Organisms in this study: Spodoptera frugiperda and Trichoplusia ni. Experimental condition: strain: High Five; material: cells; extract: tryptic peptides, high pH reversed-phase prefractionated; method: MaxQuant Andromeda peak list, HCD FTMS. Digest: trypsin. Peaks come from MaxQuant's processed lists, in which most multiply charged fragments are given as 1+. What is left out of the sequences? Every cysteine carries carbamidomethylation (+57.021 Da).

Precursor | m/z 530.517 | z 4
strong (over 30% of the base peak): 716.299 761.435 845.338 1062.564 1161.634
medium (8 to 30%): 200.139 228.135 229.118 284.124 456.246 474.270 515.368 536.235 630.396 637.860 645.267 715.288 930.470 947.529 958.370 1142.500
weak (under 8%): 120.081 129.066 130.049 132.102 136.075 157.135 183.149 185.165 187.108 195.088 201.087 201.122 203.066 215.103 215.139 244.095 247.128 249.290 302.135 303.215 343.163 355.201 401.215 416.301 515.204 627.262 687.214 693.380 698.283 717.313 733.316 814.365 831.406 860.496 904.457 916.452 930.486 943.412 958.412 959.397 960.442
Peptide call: GHYTEGAELVDSVMDVIRK (secure)
Modified residues: none
Calculated mass: 2118.0416 Da
Explained intensity: 66%
Bond coverage: 13 of 18
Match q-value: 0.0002
Organism: Trichoplusia ni
Marked peaks:
int. GA: 129.066
imm. Y: 136.075
int. SV: 187.108
b2: 195.088
y3-NH3^2: 200.139
int. AE: 201.087
int. DS: 203.066
int. VD: 215.103
int. VDS-H2O: 284.124
int. VDS: 302.135
y2: 303.215
y3: 416.301
y8^2: 474.270
y4: 515.368
b6-H2O: 627.262
y5: 630.396
y11^2: 637.860
b6: 645.267
y12-H2O^2: 693.380
b7-H2O: 698.283
b7: 716.299
y6: 761.435
b8: 845.338
y7: 860.496
y8: 947.529
b9: 958.412
y9: 1062.564
y10: 1161.634